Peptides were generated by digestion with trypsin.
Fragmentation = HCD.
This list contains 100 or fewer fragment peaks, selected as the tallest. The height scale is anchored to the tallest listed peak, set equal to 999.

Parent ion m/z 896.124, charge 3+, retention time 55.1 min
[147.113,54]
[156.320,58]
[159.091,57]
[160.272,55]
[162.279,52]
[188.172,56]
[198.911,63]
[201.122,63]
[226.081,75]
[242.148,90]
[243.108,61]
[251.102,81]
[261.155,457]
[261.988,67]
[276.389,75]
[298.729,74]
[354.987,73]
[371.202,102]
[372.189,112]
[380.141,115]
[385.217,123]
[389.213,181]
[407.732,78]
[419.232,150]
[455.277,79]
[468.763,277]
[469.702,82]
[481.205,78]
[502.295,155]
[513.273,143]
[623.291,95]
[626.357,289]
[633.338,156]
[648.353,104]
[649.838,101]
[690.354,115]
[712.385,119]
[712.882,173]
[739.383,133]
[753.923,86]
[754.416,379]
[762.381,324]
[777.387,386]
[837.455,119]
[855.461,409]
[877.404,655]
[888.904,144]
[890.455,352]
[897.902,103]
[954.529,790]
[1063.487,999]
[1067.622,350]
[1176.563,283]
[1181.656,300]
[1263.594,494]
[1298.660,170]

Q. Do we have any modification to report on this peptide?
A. No.

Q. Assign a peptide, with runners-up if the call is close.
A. REVQLQTVINNQSLWDEMLQNK - near certain

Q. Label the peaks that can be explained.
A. {"147.11": "y_1", "159.09": "immonium W", "201.12": "TV internal", "242.15": "QL internal", "243.11": "NQ internal", "261.16": "y_2", "371.20": "y_3-H2O", "372.19": "y_3-NH3", "385.22": "b_3", "389.21": "y_3", "419.23": "b_7-H2O^2+", "468.76": "b_8-H2O^2+", "502.30": "y_4", "513.27": "b_4", "623.29": "y_10-H2O^2+", "626.36": "b_5", "633.34": "y_5", "648.35": "b_11^2+", "712.39": "b_12^2+", "712.88": "b_12^2+ M+1", "754.42": "b_6", "762.38": "y_6", "837.46": "b_7-H2O", "855.46": "b_7", "877.40": "y_7", "890.46": "parent-NH3^3+", "954.53": "b_8", "1063.49": "y_8", "1067.62": "b_9", "1176.56": "y_9", "1181.66": "b_10", "1263.59": "y_10"}